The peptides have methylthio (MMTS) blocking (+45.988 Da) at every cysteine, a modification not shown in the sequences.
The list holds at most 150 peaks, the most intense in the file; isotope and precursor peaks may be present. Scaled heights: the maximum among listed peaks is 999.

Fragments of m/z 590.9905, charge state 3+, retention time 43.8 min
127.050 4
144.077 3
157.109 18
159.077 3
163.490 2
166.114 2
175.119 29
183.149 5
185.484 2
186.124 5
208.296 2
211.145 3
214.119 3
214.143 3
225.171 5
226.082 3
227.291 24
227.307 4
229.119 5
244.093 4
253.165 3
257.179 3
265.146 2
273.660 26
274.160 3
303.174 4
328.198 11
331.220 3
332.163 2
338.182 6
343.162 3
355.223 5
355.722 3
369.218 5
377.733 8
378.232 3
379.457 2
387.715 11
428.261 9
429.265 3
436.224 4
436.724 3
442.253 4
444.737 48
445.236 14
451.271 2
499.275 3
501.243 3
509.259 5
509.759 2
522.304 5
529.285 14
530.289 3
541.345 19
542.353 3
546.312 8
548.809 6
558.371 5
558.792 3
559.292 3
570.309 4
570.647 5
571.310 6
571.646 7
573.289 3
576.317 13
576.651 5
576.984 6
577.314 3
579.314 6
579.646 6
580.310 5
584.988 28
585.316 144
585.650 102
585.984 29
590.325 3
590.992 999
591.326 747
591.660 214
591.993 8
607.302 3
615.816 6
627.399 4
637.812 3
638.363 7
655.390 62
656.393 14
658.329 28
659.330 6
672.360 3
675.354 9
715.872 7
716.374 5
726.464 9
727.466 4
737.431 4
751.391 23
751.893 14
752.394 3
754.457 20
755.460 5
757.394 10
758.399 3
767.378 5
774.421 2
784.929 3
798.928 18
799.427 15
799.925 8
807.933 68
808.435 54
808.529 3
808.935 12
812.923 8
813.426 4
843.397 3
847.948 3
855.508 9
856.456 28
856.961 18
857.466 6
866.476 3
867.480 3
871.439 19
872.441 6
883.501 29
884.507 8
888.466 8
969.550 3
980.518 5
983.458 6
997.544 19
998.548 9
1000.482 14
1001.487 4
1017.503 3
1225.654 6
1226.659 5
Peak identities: y1-H2O at 157.11 | int(AS) at 159.08 | y2^2 at 166.11 | y1 at 175.12 | int(NV-CO) at 186.12 | int(NV) at 214.12 | int(EN-H2O) at 226.08 | int(VE) at 229.12 | int(EN) at 244.09 | b2-NH3 at 253.17 | y4-NH3^2 at 265.15 | y4^2 at 273.66 | y4^2+i at 274.16 | b6^2 at 328.20 | y2 at 331.22 | y5^2 at 338.18 | int(NVE) at 343.16 | b7-NH3^2 at 369.22 | b7^2 at 377.73 | b7^2+i at 378.23 | y6^2 at 387.72 | b4 at 428.26 | b4+i at 429.27 | y7-NH3^2 at 436.22 | y7-NH3^2+i at 436.72 | b8^2 at 442.25 | y7^2 at 444.74 | y7^2+i at 445.24 | b9^2 at 499.28 | int(ETNR) at 501.24 | y8^2 at 509.26 | y8^2+i at 509.76 | y4-NH3 at 529.29 | y4-NH3+i at 530.29 | b5 at 541.35 | b5+i at 542.35 | y4 at 546.31 | b10^2 at 548.81 | y9^2 at 558.79 | y9^2+i at 559.29 | p-H2O^3 at 584.99 | p-NH3^3 at 585.32 | p-NH3^3+i at 585.65 | p-NH3^3+2i at 585.98 | p^3 at 590.99 | p^3+i at 591.33 | p^3+2i at 591.66 | p^3+3i at 591.99 | y10-NH3^2 at 607.30 | y10^2 at 615.82 | a6 at 627.40 | b6-NH3 at 638.36 | b6 at 655.39 | b6+i at 656.39 | y5-NH3 at 658.33 | y5-NH3+i at 659.33 | y11^2 at 672.36 | y5 at 675.35 | y12^2 at 715.87 | y12^2+i at 716.37 | a7 at 726.46 | a7+i at 727.47 | b7-NH3 at 737.43 | y13^2 at 751.39 | y13^2+i at 751.89 | y13^2+2i at 752.39 | b7 at 754.46 | b7+i at 755.46 | y6-NH3 at 757.39 | y6-NH3+i at 758.40 | y6 at 774.42 | b14^2 at 798.93 | b14^2+i at 799.43 | b14^2+2i at 799.93 | y14^2 at 807.93 | y14^2+i at 808.44 | y14^2+2i at 808.94 | a8 at 855.51 | b8-NH3 at 866.48 | b8-NH3+i at 867.48 | y7-NH3 at 871.44 | y7-NH3+i at 872.44 | b8 at 883.50 | b8+i at 884.51 | y7 at 888.47 | a9 at 969.55 | b9-NH3 at 980.52 | b9 at 997.54 | b9+i at 998.55 | y8-NH3 at 1000.48 | y8-NH3+i at 1001.49 | y8 at 1017.50 | b11 at 1225.65 | b11+i at 1226.66
Best candidate: RLASINVENVETNRR (99%)
Mods: none
Molecular formula: C72H127N27O25
Precursor mass error: +0.0 ppm
Cleavages seen: 13 of 14
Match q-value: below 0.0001
Measured neutral mass: 1769.950 Da
Stretches of unproven order: T12-N13

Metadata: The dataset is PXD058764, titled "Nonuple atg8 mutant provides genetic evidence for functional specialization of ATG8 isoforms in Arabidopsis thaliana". The sample analysed here came from Arabidopsis thaliana. Conditions of this sample: strain: Col-0; material: seedlings, 7-day-old; extract: streptavidin pull-down of biotinylated proteins, on-bead trypsin digest. Digested with trypsin. Instrument: Orbitrap Exploris 480, HCD.